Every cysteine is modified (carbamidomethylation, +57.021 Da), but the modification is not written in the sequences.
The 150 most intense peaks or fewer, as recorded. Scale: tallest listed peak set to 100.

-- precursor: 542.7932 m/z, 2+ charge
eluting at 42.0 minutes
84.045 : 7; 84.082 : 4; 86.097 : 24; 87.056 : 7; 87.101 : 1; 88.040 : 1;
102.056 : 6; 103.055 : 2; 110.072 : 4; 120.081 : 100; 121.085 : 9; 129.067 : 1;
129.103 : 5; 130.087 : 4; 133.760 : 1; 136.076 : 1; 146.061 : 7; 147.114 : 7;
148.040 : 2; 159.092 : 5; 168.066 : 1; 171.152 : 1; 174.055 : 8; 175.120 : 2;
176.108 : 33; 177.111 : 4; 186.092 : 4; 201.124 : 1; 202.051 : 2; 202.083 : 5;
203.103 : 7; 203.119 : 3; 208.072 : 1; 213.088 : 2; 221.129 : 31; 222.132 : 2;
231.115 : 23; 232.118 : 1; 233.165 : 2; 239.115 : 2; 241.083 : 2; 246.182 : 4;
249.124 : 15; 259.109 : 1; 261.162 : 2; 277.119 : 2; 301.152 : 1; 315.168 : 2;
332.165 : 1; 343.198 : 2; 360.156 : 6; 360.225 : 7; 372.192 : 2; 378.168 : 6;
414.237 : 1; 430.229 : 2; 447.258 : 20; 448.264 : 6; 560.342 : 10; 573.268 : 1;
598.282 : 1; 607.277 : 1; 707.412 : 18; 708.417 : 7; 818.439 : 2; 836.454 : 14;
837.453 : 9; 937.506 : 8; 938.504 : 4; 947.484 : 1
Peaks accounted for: 147.114 y1 +K, 246.182 y2 +V, 360.225 y3 +N, 447.258 y4 +S, 560.342 y5 +L, 707.412 y6 +F, 836.454 y7 +E, 937.506 y8 +T, 249.124 b2 +FT, 378.168 b3 +E, 129.103 y1-H2O, 130.087 y1-NH3, 343.198 y3-NH3, 430.229 y4-NH3, 818.439 y7-H2O, 231.115 b2-H2O, 360.156 b3-H2O, 221.129 a2, 201.124 LS internal, 202.083 SN internal, 233.165 FL-CO internal, 259.109 EF-H2O internal, 261.162 FL internal, 277.119 EF internal, 301.152 SNV internal, 315.168 LSN internal, 414.237 LSNV internal, 84.045 immonium E-H2O, 84.082 immonium K-NH3, 86.097 immonium L/I, 87.056 immonium N, 102.056 immonium E, 120.081 immonium F, 87.101 immonium L/I 13C, 121.085 immonium F 13C, 222.132 a2 13C, 232.118 b2-H2O 13C, 448.264 y4 13C, 708.417 y6 13C, 837.453 y7 13C, 938.504 y8 13C
Suggested sequence: FTEFLSNVK
Confidence: 0.99
Other candidates: n/a
Mods: none; Molecular formula: C51H77N11O15; Theoretical neutral mass: 1083.5601 Da; Matched intensity: 79%; Protein match: Uncharacterized protein DDB_G0276837 (DDB_G0276837, Q86L28); Taxon: Dictyostelium discoideum; Precursor neutral mass: 1083.572 Da; Stretches of unproven order: none

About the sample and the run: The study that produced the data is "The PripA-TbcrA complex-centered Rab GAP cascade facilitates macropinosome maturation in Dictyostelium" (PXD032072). Species sampled: Dictyostelium discoideum. Anti-GFP immunoprecipitation from cell lysates, SDS-PAGE, lane cut into three slices, in-gel trypsin digestion; Easy-nLC1000 C18 120 min gradient, Q Exactive top-15 DDA HCD. Peptides were produced with trypsin as the protease. Instrument: Q Exactive (fragmentation by HCD).